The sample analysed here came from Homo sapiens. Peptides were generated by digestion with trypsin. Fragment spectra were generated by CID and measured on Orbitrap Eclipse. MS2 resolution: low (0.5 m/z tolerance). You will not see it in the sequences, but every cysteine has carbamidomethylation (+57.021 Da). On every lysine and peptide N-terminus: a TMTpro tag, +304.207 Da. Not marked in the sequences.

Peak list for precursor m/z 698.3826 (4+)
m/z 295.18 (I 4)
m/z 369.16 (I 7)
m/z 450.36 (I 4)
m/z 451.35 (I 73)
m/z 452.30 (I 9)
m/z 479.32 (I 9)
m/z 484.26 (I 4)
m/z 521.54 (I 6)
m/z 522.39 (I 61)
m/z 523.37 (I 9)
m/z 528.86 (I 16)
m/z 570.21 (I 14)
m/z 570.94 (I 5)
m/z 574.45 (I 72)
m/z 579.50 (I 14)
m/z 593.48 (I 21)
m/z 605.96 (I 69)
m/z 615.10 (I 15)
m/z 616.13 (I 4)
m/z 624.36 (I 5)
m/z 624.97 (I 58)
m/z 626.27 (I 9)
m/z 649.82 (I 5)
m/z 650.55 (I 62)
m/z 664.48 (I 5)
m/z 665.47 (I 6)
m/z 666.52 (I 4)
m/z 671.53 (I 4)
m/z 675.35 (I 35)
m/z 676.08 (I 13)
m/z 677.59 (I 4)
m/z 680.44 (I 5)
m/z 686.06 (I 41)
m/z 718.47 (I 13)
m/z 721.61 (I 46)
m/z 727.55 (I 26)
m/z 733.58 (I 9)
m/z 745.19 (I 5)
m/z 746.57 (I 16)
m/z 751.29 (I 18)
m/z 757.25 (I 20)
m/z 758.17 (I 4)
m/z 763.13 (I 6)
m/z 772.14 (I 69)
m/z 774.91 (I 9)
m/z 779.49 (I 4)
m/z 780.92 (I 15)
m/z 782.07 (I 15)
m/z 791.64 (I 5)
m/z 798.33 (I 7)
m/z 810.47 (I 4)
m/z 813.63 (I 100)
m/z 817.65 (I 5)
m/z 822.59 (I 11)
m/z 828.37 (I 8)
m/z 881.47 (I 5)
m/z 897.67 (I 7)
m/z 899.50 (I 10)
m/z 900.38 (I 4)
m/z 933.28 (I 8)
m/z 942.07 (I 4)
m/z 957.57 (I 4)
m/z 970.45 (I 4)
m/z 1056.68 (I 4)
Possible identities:
* QADVPAAVTAAAATTPAAEDAAAK 99%
Mods: only the fixed ones | Elemental formula: C108[13C]14H202N28[15N]4O41 | Cleavages seen: 16 of 23 | Protein match: Neuromodulin (GAP43, P17677) | Organism: Homo sapiens | Measured neutral mass: 2789.501 Da
Marked peaks:
mz,ion
451.35,y1
452.30,y1+i
479.32,b7(2+)
522.39,y2
523.37,y2+i
528.86,b8(2+)
574.45,y9(2+)
579.50,b9(2+)
593.48,y3
615.10,b10(2+)
624.97,y10(2+)
650.55,b11(2+)
664.48,y4
675.35,y11(2+)
686.06,b12(2+)
718.47,b4
721.61,b13(2+)
746.57,y13(2+)
772.14,b14(2+)
779.49,y5
813.63,b15-18(2+)
817.65,y15(2+)
822.59,b15(2+)
942.07,b18(2+)
957.57,b7
1056.68,b8